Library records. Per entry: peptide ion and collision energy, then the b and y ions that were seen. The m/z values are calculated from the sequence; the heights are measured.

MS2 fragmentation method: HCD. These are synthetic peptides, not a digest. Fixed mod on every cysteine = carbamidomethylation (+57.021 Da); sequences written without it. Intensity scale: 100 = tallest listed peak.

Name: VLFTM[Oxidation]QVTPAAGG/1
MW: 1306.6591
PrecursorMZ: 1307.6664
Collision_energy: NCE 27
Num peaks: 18
213.160 2 b2
360.228 3 b3
372.188 37 y5
461.276 6 b4
473.235 37 y6
572.304 4 y7
608.311 19 b5
700.362 11 y8
736.370 74 b6
835.438 100 b7
847.398 6 y9
936.486 93 b8
948.445 5 y10
1033.539 5 b9
1095.514 4 y11
1104.576 26 b10
1175.613 29 b11
1232.634 6 b12

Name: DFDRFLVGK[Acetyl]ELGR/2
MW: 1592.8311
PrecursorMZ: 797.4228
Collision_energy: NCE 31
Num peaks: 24
175.119 7 y1
232.140 3 y2
263.103 3 b2
345.224 12 y3
378.130 1 b3
474.267 2 y4
534.231 6 b4
560.793 2 b9++
608.862 54 y10++
644.373 2 y5
666.375 4 y11++
681.299 2 b5
701.394 20 y6
739.909 100 y12++
794.383 4 b6
800.462 14 y7
893.452 8 b7
913.547 9 y8
950.473 2 b8
1060.615 15 y9
1120.579 4 b9
1249.621 12 b10
1362.705 2 b11
1419.727 4 b12

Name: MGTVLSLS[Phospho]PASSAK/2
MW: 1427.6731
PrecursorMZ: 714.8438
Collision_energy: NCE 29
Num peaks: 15
147.113 8 y1
189.069 12 b2
290.117 39 b3
305.182 12 y3
389.185 19 b4
392.214 14 y4
502.269 11 b5
520.755 5 y10++
560.304 55 y6
589.301 5 b6
727.302 29 y7
840.386 18 y8
927.418 100 y9
1040.502 66 y10
1139.571 11 y11

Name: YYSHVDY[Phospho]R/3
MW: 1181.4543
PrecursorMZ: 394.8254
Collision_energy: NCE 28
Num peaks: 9
175.119 7 y1
385.155 100 y5++
418.149 92 y2
428.671 57 y6++
510.203 27 y7++
533.176 60 y3
632.244 85 y4
769.303 16 y5
856.335 6 y6

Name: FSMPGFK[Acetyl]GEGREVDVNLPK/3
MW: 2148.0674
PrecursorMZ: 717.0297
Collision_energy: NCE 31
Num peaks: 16
147.113 8 y1
235.108 23 b2
244.166 63 y2
357.250 6 y3
471.293 2 y4
563.814 6 y10++
570.361 11 y5
656.846 9 y12++
685.388 4 y6
741.899 8 y13++
815.433 11 y14++
843.944 23 y15++
892.471 100 y16++
957.991 10 y17++
1001.507 8 y18++
1001.988 8 b18++

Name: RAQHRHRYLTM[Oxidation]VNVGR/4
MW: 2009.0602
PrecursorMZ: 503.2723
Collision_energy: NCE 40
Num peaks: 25
175.119 59 y1
232.140 28 y2
247.135 2 b4++
314.846 15 b7+++
325.186 11 b5++
331.209 35 y3
356.204 11 b3
369.201 7 b8+++
393.715 7 b6++
406.895 9 b9+++
440.578 11 b10+++
445.252 100 y4
453.247 2 y8++
471.766 4 b7++
489.590 9 b11+++
493.263 9 b4
544.320 39 y5
553.297 4 b8++
560.627 11 b13+++
609.839 4 b9++
618.660 4 y15+++
649.364 22 b5
660.363 2 b10++
681.359 4 y11++
786.423 4 b6

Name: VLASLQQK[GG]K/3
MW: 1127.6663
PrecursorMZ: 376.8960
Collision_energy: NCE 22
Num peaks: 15
147.113 10 y1
213.160 59 b2
284.197 6 b3
323.188 9 y4++
371.229 15 b4
379.730 29 y5++
389.251 20 y2
423.246 40 y6++
458.764 100 y7++
484.313 7 b5
515.306 34 y8++
517.309 45 y3
645.368 48 y4
758.452 22 y5
845.484 22 y6

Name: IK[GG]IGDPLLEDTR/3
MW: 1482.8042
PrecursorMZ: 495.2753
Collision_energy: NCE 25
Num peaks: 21
175.119 2 y1
276.167 28 y2
317.164 15 y5++
321.184 2 b5++
356.229 4 b2
369.711 17 b6++
391.194 15 y3
422.232 8 y7++
426.253 5 b7++
469.313 2 b3
482.795 3 b8++
520.236 64 y4
526.335 1 b4
633.320 100 y5
641.362 42 b5
685.867 2 y11++
738.414 38 b6
746.404 5 y6
843.457 2 y7
851.499 43 b7
964.583 2 b8